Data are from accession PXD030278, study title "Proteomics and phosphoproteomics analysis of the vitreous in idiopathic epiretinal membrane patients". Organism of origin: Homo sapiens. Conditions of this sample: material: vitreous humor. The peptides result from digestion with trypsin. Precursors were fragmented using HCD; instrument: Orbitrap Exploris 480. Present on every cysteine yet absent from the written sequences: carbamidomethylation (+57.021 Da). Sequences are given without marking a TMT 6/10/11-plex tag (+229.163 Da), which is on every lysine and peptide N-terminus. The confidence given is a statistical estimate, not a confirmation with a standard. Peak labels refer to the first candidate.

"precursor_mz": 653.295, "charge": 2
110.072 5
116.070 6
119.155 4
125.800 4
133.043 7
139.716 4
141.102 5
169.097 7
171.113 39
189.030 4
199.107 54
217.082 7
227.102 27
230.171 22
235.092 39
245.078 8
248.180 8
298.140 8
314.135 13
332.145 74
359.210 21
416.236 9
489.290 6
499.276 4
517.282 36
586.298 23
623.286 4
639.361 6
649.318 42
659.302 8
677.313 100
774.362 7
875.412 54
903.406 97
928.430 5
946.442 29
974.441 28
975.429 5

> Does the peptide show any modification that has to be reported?
No.

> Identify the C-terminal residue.
It is aspartate (D).

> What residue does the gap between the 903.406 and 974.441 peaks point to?
Peak-to-peak difference 71.035; matches alanine (A), residue mass 71.037.

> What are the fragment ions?
y2 +TD (235.092) | y3 +P (332.145) | b1 +E (359.210) | b2 +G (416.236) | b3 +T (517.282) | b4 +C (677.313) | b5 +P (774.362) | b6 +E (903.406) | b7 +A (974.441) | y2-H2O (217.082) | y3-H2O (314.135) | b3-H2O (499.276) | b4-H2O (659.302) | a3 (489.290) | a4 (649.318) | a6 (875.412) | a7 (946.442) | AP-CO internal (141.102) | AP internal (169.097) | PT-CO internal (171.113) | PT internal (199.107) | PE internal (227.102) | PEA internal (298.140) | immonium C(cam) (133.043) | whole tag (230.171)

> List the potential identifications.
EGTCPEAPTD (99%)

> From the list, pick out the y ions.
y2 and y3.

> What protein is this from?
Serotransferrin (TF, P02787), residues 347 to 356.

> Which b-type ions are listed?
b1, b2, b3, b4, b5, b6 and b7.

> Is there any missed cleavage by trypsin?
No.